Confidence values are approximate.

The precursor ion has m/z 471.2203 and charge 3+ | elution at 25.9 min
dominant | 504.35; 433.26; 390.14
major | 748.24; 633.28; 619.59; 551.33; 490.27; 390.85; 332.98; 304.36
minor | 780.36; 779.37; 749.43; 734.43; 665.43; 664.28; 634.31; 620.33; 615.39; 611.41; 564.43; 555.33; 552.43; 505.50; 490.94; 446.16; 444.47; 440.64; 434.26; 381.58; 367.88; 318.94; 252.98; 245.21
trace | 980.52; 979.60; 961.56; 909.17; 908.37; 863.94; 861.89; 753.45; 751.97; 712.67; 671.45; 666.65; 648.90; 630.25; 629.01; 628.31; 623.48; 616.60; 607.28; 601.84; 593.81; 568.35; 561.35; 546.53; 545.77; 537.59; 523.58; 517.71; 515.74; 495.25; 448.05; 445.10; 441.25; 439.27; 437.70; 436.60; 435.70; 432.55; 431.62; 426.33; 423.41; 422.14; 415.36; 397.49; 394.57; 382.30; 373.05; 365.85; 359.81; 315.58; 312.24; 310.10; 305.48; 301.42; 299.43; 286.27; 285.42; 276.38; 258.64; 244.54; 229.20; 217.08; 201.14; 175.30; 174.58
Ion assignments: 304.36: y2 +ER; 433.26: y3 +E; 504.35: y4 +A; 633.28: y5 +E; 748.24: y6 +D; 564.43: y9++ +HEL; 628.31: y10++ +Q; 422.14: b3 +(cam)-VQH; 551.33: b4 +E; 664.28: b5 +L; 332.98: b5++; 779.37: b6 +D; 390.14: b6++; 908.37: b7 +E; 979.60: b8 +A; 490.27: b8++; 619.59: b10++ +EE; 434.26: y3 13C; 505.50: y4 13C; 552.43: b4 13C; 634.31: y5 13C; 749.43: y6 13C; 980.52: b8 13C
Rank 1: (cam)-VQHELDEAEER
P(correct): 85%
Alternative assignments: n/a
Modified residues: carbamidomethylation on the N-terminus
Chemical formula: C57H90N18O24
Calculated monoisotopic mass: 1410.6375 Da
Error: +1.1 ppm
Share of listed intensity explained: 53%
Observed mass: 1410.639 Da

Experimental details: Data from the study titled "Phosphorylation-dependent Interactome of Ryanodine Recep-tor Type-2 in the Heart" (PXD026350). Species of origin: Mus musculus. Recorded for this sample: material: heart ventricle lysate; treatment: no antibody (beads only). Protein digestion was performed with trypsin. Instrument: LTQ Orbitrap Discovery (fragmentation by CID). MS2 resolution: low (0.5 m/z tolerance).